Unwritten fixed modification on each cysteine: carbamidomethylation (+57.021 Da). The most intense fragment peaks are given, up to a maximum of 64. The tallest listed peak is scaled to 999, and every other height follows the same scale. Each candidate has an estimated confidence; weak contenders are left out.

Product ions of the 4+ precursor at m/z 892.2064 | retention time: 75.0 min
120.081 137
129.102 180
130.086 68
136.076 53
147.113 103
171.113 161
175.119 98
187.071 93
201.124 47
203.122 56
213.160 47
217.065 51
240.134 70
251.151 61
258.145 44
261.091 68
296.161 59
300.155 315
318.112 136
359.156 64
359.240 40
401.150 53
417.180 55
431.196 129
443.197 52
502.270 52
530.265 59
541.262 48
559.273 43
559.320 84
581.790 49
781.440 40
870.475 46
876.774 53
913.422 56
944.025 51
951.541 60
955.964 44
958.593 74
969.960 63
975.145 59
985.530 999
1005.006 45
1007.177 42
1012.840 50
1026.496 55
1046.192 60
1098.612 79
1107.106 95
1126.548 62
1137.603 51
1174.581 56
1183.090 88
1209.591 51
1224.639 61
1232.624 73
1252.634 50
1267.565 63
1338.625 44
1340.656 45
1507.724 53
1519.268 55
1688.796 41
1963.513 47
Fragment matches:
175.119	y1+ +R
359.240	y3+ +LA
559.320	y5+ +AE
985.530	y9+
1098.612	y10+ +L
1126.548	y20++
1183.090	y21++ +L
1232.624	y22++ +V
1340.656	y24++ +DT
975.145	y27+++ +SGV
1012.840	y28+++ +L
171.113	b2+ +LG
300.155	b3+ +Q(deam)
431.196	b4+ +M
530.265	b5+ +V
870.475	y8-H2O+
1174.581	y21-NH3++
502.270	a5+
187.071	int GQ(deam)
201.124	int LS
213.160	int VL
240.134	int LSG-H2O
251.151	int HL
258.145	int LSG
261.091	int Q(deam)M
318.112	int GQ(deam)M
359.156	int SGVD
417.180	int GQ(deam)MV
Best match: LGQ(deam)MVLSGVDTVLGKSEEWADNHLPLTDAELAR [probable]
Formula: C155H249N41O53S | Theoretical neutral mass: 3564.7770 Da | Precursor error: +5.5 ppm | Intensity explained: 59% | Bond coverage: 14 of 32 | From protein: Perilipin-3 (PLIN3, O60664) | Taxon: Homo sapiens | Precursor neutral mass: 3564.796 Da | Order taken from the database: L1-G2, S7-V9, D10-T11, G14-H23, P25-D28, A29-E30, L31-A32

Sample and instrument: The sample is from Homo sapiens. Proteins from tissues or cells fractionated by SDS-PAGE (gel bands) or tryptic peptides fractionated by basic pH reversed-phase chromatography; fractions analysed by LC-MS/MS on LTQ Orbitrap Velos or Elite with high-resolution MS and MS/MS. Recorded for this sample: clinical group: histologically normal; time: fetal; material: testis; extract: basic reversed-phase peptide fractionation; method: basic reversed-phase fractionation, LTQ Orbitrap Elite; fraction: 23. Peptides were produced with trypsin as the protease. Tandem mass spectra were obtained by HCD.